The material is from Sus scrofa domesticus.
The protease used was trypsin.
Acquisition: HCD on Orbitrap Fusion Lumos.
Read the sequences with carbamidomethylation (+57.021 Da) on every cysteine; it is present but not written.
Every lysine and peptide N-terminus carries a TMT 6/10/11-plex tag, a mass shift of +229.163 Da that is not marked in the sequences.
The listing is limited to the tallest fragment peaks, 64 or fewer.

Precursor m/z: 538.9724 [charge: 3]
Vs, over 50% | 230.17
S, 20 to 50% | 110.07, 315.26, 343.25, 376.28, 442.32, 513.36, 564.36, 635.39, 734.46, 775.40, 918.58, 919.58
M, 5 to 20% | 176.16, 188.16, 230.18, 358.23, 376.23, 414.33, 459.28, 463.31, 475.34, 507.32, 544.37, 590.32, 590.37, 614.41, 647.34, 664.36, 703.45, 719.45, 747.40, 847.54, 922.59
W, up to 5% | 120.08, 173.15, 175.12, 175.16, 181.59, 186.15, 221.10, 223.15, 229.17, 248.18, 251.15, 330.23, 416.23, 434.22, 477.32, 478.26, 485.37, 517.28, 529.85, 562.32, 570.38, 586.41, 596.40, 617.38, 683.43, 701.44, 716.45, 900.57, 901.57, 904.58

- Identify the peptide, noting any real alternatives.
  QTMGQHLDVK
Estimated confidence: 0.99

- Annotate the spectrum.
  230.17 (cleaved tag); 376.28 (y(1)); 110.07 (immonium H); 775.40 (b(5)); 475.34 (y(2)); 590.37 (y(3)); 647.34 (b(4)); 747.40 (a(5)); 459.28 (b(2)); 703.45 (y(4)); 590.32 (b(3)); 358.23 (b(1)); 330.23 (a(1)); 562.32 (a(3))

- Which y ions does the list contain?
  y1, y2, y3 and y4.